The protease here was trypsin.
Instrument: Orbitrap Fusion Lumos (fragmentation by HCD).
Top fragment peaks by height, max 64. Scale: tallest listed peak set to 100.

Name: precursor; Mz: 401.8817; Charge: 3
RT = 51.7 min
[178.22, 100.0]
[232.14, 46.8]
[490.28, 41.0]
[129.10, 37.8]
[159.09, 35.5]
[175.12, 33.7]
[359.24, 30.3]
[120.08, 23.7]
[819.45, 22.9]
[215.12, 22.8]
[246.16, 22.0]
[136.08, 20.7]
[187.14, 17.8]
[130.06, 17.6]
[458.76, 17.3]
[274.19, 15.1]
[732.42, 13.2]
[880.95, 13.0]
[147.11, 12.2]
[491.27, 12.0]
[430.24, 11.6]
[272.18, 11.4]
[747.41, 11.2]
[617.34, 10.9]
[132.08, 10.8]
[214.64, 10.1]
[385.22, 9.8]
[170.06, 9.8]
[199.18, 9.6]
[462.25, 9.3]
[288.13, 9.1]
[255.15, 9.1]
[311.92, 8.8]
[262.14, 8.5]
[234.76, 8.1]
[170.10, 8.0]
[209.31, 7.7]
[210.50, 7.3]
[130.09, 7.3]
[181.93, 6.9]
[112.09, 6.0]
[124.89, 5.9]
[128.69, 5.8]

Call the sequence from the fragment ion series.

Charge 3+ and m/z 401.8817 put the neutral mass of the precursor at 1202.623 Da.

In the y series, reading runs from the C-terminus and begins at water plus a proton (19.018):
y1 175.12: +156.10 = R
y2 246.16: +71.04 = A
y3 359.24: +113.08 = L/I
y4 490.28: +131.04 = M
y ion 732.42: +242.14 = a gap consistent with E + L/I, or K + N
y ion 819.45: +87.03 = S
Between the last y ion and the whole peptide (MH+): 384.18 = a stretch that the mass alone does not identify

The steps fix (384.18 Da)S(242.14 Da)MLAR, where a mass stands for residues that they leave open. L stands for leucine or isoleucine, which have the same mass.

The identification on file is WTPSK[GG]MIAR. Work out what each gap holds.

WTP accounts for the 384.18 gap (calc. 384.180).
K[GG] accounts for the 242.14 gap (calc. 242.138).
The whole peptide comes to 1202.623 Da, against 1202.623 measured.

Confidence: secure, 99%
Fragment ions:
R-17 immonium	112.09
W immonium	159.09
y_1	175.12
y_2	246.16
b_2	288.13
y_3	359.24
y_7^2	458.76
y_4	490.28
y_5	732.42
y_6	819.45